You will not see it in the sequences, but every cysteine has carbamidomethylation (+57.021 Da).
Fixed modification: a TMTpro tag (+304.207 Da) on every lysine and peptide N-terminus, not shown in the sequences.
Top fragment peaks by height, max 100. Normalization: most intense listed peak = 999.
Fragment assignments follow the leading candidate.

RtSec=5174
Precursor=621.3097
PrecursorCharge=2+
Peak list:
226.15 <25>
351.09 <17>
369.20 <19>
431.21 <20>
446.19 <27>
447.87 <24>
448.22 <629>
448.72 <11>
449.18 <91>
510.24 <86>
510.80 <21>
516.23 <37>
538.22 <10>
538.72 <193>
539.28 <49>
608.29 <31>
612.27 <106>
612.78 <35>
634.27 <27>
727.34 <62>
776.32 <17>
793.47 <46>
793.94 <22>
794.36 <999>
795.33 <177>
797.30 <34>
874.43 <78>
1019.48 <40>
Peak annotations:
351.09: y3
448.22: y4
634.27: y5
608.29: b3
794.36: b4
1019.48: b6
431.21: y4-NH3
776.32: b4-H2O
874.43: b5-NH3
612.27: precursor-H2O++
795.33: b4 13C
Peptide: ESSWPQGF, probability 99%
Modifications: only the fixed ones; Chemical formula: C51[13C]7H81N11[15N]2O17; Error: -0.0 ppm; Share of listed intensity explained: 73%; Bond coverage: 4 of 7; Observed mass: 1240.605 Da; Cleavage: one end was not made by the enzyme; Order taken from the database: E1-S3, G7-F8

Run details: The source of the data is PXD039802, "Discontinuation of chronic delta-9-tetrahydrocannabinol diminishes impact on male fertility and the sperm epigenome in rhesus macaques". Material from Macaca mulatta was analysed. Conditions of this sample: run type: fraction series; material: seminal fluid; mixed conditions: pre-THC, moderate THC, heavy THC and post-discontinuation samples plus pooled reference. Protein cleavage by trypsin. The instrument in this experiment was Orbitrap Fusion. Fragment tolerance: 0.5 m/z.